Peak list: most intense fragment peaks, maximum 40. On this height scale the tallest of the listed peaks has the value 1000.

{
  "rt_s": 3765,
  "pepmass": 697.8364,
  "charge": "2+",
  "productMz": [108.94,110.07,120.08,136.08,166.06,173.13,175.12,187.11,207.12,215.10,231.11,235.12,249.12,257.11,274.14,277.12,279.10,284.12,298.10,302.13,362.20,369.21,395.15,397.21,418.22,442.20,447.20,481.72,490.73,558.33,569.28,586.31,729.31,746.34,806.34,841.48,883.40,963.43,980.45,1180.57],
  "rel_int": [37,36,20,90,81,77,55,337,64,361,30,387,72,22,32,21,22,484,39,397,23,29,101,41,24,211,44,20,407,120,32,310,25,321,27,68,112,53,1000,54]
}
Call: DVSIPHC[+57.0215]PAGWR 99%
Modifications: carbamidomethylation on C7
Monoisotopic mass: 1393.6561 Da
Matched intensity: 86%
Cleavage: one end was not made by the enzyme
Order not fixed by the main ion series: D1-V2, P8-A9, G10-W11
Annotation:
immonium H 110.07
y1 175.12
a2 187.11
PH-CO internal 207.12
b2 215.10
PH internal 235.12
a3 274.14
b3-H2O 284.12
HC[+57.0215] internal 298.10
b3 302.13
PHC[+57.0215] internal 395.15
b4-H2O 397.21
y3 418.22
y7++ 442.20
y8++ 490.73
y5-NH3 569.28
y5 586.31
y6-NH3 729.31
y6 746.34
y7 883.40
y8-NH3 963.43
y8 980.45
y10 1180.57

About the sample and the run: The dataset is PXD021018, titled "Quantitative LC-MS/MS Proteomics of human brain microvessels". The sample material stems from Homo sapiens. Experimental condition: material: brain microvessels; extract: tryptic peptides (FASP). The protease used was trypsin. Instrument: Q Exactive HF; fragmentation: HCD.